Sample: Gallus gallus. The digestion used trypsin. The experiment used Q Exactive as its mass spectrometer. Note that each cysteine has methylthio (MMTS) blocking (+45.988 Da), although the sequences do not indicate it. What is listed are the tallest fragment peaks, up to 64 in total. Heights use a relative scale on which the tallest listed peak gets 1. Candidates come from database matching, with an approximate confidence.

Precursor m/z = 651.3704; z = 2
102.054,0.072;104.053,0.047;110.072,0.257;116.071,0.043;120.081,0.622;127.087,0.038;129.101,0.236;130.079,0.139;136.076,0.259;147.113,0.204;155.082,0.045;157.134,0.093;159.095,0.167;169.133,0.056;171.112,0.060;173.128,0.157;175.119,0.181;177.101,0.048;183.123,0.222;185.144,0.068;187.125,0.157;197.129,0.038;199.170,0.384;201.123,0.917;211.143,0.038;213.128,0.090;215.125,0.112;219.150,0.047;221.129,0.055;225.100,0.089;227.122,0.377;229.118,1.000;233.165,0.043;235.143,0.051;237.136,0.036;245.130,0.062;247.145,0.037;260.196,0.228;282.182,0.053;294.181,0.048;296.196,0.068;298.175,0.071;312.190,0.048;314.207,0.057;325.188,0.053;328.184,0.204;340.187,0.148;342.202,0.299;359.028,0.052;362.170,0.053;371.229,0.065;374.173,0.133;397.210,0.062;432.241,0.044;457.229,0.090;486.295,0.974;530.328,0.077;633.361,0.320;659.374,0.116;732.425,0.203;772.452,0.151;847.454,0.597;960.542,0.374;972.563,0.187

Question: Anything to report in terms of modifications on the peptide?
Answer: No, there is none to report.

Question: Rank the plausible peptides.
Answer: LDILDVFPEIK
Certainty: very strong, 99%

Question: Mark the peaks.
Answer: 229.12 b2 | 486.30 y4 | 201.12 a2 | 120.08 F immonium | 847.45 y7 | 960.54 y8 | 633.36 y5 | 342.20 b3 | 129.10 y1-H2O | 260.20 y2 | 328.18 LDV internal | 147.11 y1 | 732.43 y6 | 340.19 PEI internal | 374.17 FPE internal | 457.23 DILD internal | 102.05 E immonium | 371.23 y3-H2O | 245.13 FP internal | 314.21 a3 | 362.17 DVF internal | 219.15 VF-CO internal | 247.15 VF internal

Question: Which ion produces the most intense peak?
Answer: Ion: b2. m/z: 229.118. Corresponds to the first 2 residues (LD), charge 1+.

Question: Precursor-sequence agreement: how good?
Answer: The deviation from the calculated m/z of 651.3712 is -1.2 ppm.

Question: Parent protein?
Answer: Adenylosuccinate synthetase isozyme 2 (ADSS2, Q5ZJL5), residues 358 to 368.

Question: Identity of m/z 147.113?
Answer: The signal at m/z 147.113 is annotated y1: the last residue (K), charge 1+.